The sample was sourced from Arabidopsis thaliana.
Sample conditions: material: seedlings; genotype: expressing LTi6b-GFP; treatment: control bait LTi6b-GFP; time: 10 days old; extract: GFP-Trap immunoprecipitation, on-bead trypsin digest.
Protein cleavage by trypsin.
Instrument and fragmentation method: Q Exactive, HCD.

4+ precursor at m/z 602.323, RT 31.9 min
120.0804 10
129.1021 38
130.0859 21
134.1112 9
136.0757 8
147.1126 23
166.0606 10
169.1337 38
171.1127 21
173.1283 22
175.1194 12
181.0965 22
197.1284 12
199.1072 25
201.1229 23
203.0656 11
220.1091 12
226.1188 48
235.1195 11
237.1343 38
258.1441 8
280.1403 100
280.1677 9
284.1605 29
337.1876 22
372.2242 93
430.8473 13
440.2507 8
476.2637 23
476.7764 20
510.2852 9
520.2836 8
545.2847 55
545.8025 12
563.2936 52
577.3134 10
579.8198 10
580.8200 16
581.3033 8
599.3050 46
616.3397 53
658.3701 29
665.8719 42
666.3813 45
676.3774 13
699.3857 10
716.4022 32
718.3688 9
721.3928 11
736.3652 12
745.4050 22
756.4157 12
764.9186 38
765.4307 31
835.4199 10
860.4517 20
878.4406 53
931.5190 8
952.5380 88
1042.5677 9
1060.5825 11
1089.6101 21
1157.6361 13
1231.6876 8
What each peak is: {"y1 +K": 147.1126, "y3 +PQ": 372.2242, "y6 +PMV": 699.3857, "y8 +PR": 952.5380, "y8²⁺": 476.7764, "y9 +H": 1089.6101, "y10²⁺ +A": 580.8200, "y11 +A": 1231.6876, "y11²⁺": 616.3397, "y12²⁺ +V": 665.8719, "y13²⁺ +T": 716.4022, "y14²⁺ +P": 764.9186, "y14³⁺": 510.2852, "b2 +(carb)-VH": 280.1403, "b4 +PV": 476.2637, "b5 +S": 563.2936, "b6 +L": 676.3774, "b8 +SD": 878.4406, "y1-H2O": 129.1021, "y1-NH3": 130.0859, "y2-NH3": 258.1441, "y14-NH3²⁺": 756.4157, "b5-H2O": 545.2847, "b6-H2O": 658.3701, "b7-H2O": 745.4050, "int(PV-CO)": 169.1337, "int(VA)": 171.1127, "int(SL-CO)": 173.1283, "int(PT-H2O)": 181.0965, "int(PV)": 197.1284, "int(PT)": 199.1072, "int(SL)": 201.1229, "int(SD)": 203.0656, "int(PQ)": 226.1188, "int(HP)": 235.1195, "int(PVS)": 284.1605, "int(PTVAA)": 440.2507, "int(PTVAAH)": 577.3134, "int(PVSLSD)": 599.3050}
Likeliest peptide: (carb)-VHPVSLSDPTVAAHPRPMVPQK (confidence 0.75); else anything else (confidence 0.25)